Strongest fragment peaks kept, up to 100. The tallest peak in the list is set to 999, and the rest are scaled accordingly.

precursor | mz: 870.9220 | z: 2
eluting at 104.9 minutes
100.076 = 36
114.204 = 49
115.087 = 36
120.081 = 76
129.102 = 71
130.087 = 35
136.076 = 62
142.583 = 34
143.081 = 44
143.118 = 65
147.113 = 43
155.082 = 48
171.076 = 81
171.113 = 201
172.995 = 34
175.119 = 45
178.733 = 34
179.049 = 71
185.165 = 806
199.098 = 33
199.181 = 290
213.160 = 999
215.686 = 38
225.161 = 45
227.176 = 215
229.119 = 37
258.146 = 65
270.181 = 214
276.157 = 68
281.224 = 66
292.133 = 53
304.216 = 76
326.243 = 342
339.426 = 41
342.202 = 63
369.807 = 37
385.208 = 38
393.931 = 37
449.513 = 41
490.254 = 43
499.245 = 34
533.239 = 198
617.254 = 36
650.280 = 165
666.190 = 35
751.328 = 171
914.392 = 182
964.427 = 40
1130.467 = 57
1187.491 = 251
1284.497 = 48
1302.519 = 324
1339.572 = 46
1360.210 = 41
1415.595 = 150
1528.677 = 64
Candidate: VILLDGSEYTC[Carbamidomethyl]DVEK - 99%
Modified residues: carbamidomethylation on C11; Formula: C75H121N17O28S; Monoisotopic mass: 1739.8288 Da; Share of listed intensity explained: 69%; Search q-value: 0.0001; Protein: Band 4.1-like protein 3 (EPB41L3, Q9Y2J2); Position in protein: 114-128; Species: Homo sapiens; Observed mass: 1739.829 Da
Fragment ions: 129.102 y1-H2O, 130.087 y1-NH3, 136.076 Imm-Y, 147.113 y1, 185.165 a2, 199.181 internal IL-CO, 213.160 b2, 227.176 internal IL, 229.119 internal LD, 258.146 y2-H2O, 276.157 y2, 326.243 b3, 342.202 internal LLD, 490.254 y4, 650.280 y5, 751.328 y6, 914.392 y7, 1130.467 y9, 1187.491 y10, 1284.497 y11-H2O, 1302.519 y11, 1415.595 y12, 1528.677 y13

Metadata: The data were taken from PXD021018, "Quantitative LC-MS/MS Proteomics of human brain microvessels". The biological material was derived from Homo sapiens. The sample: material: brain microvessels; extract: tryptic peptides (FASP). Peptides were produced with trypsin as the protease. Measured on Q Exactive HF (HCD).